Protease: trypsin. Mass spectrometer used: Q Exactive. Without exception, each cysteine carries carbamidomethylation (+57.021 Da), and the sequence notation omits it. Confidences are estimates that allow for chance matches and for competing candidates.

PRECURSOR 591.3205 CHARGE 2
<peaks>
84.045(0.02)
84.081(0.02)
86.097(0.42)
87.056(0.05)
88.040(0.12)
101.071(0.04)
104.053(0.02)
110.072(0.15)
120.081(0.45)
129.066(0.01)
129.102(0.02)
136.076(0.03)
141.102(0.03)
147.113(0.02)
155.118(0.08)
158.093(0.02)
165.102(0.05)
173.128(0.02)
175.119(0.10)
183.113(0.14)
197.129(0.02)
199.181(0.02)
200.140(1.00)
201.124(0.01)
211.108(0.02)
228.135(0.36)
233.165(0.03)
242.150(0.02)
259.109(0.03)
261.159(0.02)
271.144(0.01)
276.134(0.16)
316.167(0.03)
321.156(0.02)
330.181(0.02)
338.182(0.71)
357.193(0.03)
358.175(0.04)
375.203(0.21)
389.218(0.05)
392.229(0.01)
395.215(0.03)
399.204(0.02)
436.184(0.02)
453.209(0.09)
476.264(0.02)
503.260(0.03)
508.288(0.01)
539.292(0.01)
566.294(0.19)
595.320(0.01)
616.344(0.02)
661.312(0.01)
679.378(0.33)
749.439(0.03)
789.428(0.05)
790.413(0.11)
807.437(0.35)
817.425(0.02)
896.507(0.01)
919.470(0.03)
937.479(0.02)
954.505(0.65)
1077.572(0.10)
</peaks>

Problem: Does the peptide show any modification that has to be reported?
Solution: No, none.

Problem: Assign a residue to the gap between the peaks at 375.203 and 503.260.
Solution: The match is glutamine (Q): gap 128.057, residue mass 128.059.

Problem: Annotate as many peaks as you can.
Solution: y1 (175.12), y2 (338.18), y3 (453.21), y4 (566.29), y5 (679.38), y6 (807.44), y7 (954.51), b2 (228.14), b3 (375.20), b4 (503.26), b5 (616.34), y1-NH3 (158.09), y2-NH3 (321.16), y3-NH3 (436.18), y6-H2O (789.43), y6-NH3 (790.41), y6-H2O++ (395.22), y7-NH3 (937.48), b2-NH3 (211.11), b3-H2O (357.19), b3-NH3 (358.18), a1 (87.06), a2 (200.14), internal LF-CO (233.17), internal QI (242.15), internal LF (261.16), internal FQ (276.13), internal LFQ (389.22), immonium Q-NH3 (84.05), immonium L/I (86.10), immonium D (88.04), immonium Q (101.07), immonium F (120.08), immonium Y (136.08)

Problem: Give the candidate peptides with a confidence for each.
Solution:
#1 NLFQIIDYR [99%]

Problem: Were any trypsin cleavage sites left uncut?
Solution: None.

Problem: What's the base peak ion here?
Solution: What appears at m/z 200.140 is a2, namely the first 2 residues (NL), charge 1+, minus CO.

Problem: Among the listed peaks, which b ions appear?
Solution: b2, b3, b4 and b5.

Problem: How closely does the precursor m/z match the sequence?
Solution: Using the theoretical m/z of 591.3193, one obtains an error of +2.0 ppm.